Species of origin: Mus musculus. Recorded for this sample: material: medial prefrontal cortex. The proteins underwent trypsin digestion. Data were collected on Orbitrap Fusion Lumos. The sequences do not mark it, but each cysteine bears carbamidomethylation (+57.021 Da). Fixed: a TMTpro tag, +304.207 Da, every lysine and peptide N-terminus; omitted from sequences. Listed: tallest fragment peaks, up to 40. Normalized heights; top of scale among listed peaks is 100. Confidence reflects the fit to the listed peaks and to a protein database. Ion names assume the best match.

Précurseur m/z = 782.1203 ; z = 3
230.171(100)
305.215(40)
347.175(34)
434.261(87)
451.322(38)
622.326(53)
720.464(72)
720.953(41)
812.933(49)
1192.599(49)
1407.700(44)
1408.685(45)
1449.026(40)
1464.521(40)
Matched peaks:
ion	m/z
y1	451.322
y4	720.464
b1	434.261
b3	622.326
b9	1192.599
tag ion	305.215
Leading candidate: EMGPVASTDKPTAK
Reliability: 90%
Mods: only the fixed ones | Formula: C84[13C]21H177N19[15N]6O31S | Calculated mass: 2343.3290 Da | Precursor mass error: +4.3 ppm | Bond coverage: 5 of 13 | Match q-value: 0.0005 | Protein match: Receptor-type tyrosine-protein phosphatase T (Ptprt, Q99M80) | Residues: 810-823 | Observed mass: 2343.339 Da